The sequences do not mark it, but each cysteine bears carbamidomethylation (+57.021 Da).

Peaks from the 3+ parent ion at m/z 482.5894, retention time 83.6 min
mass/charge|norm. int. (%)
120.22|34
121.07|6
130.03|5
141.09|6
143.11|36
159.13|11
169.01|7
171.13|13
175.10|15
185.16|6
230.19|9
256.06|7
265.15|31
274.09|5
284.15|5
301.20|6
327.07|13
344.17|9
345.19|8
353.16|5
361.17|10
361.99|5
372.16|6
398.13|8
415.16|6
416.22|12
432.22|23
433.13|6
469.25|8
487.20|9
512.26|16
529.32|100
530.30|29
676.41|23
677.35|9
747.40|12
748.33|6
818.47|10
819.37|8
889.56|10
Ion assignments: 175.10 is y1 +R, 361.17 is y2 +W, 432.22 is y3 +A, 529.32 is y4 +P, 265.15 is y4++, 676.41 is y5 +F, 747.40 is y6 +A, 818.47 is y7 +A, 889.56 is y8 +A, 171.13 is b2 +AV, 284.15 is b3 +I, 344.17 is y2-NH3, 415.16 is y3-NH3, 512.26 is y4-NH3, 143.11 is a2, 120.22 is imm F, 159.13 is imm W, 433.13 is y3 13C, 530.30 is y4 13C, 677.35 is y5 13C, 748.33 is y6 13C
Matches: {"AVIDSAAAAFPAWR": 0.99}
Chemical formula: C67H100N18O18
Precursor mass error: +0.0 ppm
Source protein: methylmalonate-semialdehyde dehydrogenase (CoA acylating) (MSMEI_2387, I7FBH2)
Position in protein: 46-59
Measured neutral mass: 1444.746 Da
Residues the ladder does not order: A1-V2, D4-A6

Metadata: Species: Mycolicibacterium smegmatis. The digest was prepared with trypsin. Measurements were performed with Orbitrap Fusion as the instrument. Fragments were measured at unit resolution, so match them within 0.5 m/z.